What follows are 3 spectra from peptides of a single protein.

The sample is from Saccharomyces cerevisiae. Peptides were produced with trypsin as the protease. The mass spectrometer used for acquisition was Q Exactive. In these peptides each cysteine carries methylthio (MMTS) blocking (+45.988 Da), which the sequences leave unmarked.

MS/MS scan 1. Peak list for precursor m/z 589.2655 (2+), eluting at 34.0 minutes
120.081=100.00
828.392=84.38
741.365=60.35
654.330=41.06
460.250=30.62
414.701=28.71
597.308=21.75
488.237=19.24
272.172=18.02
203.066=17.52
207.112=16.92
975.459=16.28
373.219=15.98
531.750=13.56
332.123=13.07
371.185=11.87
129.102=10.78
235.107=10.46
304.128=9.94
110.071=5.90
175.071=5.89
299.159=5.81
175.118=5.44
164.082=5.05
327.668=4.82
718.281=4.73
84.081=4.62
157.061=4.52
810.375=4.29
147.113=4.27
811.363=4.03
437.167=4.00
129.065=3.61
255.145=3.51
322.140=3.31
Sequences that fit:
1. N(deam)SFSSGHSTPR | 0.99
Labelled peaks:
110.07 immonium H
120.08 immonium F
175.07 a2
175.12 y1
203.07 b2
207.11 int. SF-CO
235.11 int. SF
255.15 y2-NH3
272.17 y2
299.16 y5(2+)
322.14 a3
327.67 y6(2+)
332.12 b3-H2O
371.19 y7(2+)
373.22 y3
414.70 y8(2+)
437.17 b4
460.25 y4
488.24 y9(2+)
531.75 y10(2+)
597.31 y5
654.33 y6
718.28 b7
741.37 y7
810.38 y8-H2O
811.36 y8-NH3
828.39 y8
975.46 y9

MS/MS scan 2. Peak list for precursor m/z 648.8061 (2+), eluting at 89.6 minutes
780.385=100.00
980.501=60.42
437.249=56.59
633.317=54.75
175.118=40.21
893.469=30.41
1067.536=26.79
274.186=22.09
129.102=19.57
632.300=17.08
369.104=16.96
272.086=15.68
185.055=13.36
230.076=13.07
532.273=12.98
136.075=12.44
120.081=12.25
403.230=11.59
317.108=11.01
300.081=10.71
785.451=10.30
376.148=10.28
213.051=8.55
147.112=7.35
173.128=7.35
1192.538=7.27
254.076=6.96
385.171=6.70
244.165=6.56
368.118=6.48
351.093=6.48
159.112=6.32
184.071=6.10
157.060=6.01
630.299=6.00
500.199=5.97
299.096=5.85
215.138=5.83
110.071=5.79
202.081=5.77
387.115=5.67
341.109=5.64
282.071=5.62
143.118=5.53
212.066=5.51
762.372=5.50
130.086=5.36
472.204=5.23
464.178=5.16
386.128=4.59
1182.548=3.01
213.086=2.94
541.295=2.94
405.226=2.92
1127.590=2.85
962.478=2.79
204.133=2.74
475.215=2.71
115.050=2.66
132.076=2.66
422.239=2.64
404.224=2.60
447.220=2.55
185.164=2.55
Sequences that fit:
1. NN(deam)SSLFTEEVR | 0.90
2. N(deam)NSSLFTEEVR | 0.10
Positional isomers that this scan does not fully resolve.
Labelled peaks, taking the likeliest candidate:
120.08 immonium F
175.12 y1
202.08 a2
212.07 b2-H2O
213.05 b2-NH3
230.08 b2
274.19 y2
299.10 b3-H2O
300.08 b3-NH3
317.11 b3
386.13 b4-H2O
387.12 b4-NH3
403.23 y3
500.20 b5-NH3
532.27 y4
633.32 y5
762.37 y6-H2O
780.39 y6
893.47 y7
980.50 y8
1067.54 y9
1182.55 y10

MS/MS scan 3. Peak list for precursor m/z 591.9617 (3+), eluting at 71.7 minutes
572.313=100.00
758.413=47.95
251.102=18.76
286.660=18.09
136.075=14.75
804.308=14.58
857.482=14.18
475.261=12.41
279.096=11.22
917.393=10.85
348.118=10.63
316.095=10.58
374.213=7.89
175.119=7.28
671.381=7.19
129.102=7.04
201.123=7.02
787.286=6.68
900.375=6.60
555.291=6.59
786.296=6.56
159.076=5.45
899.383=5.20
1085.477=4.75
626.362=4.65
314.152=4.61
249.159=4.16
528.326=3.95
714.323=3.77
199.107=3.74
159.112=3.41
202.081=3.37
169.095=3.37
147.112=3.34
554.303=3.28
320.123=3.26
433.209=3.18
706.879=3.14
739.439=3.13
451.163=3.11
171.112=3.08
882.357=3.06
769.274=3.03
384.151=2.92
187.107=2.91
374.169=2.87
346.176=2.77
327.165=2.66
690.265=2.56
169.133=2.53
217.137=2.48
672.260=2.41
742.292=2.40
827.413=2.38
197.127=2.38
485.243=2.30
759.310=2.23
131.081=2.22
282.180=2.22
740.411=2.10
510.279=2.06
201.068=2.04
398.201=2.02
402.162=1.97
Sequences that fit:
1. ASN(deam)GASNSNIVSVPTGAAR | 0.95
Labelled peaks:
131.08 a2
159.08 b2
159.11 int. VS-CO
169.10 int. VS-H2O
169.13 int. VP-CO
171.11 int. PT-CO
175.12 y1
187.11 int. VS
197.13 int. VP
199.11 int. PT
202.08 int. SN
286.66 y6(2+)
327.17 int. PTGA
374.17 a5
374.21 y4
384.15 b5-H2O
398.20 int. PTGAA
402.16 b5
475.26 y5
554.30 y6-H2O
555.29 y6-NH3
572.31 y6
671.38 y7
672.26 b8-H2O
690.27 b8
758.41 y8
786.30 b9-H2O
787.29 b9-NH3
804.31 b9
857.48 y9
899.38 b10-H2O
917.39 b10
1085.48 b12-H2O

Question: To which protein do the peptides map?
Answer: Protein LDB19 (LDB19, Q12502).

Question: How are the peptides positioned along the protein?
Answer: NSFSSGHSTPR (237-247), NNSSLFTEEVR (464-474), ASNGASNSNIVSVPTGAAR (635-653).

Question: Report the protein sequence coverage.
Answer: In residues: 41 of 818, or 5%.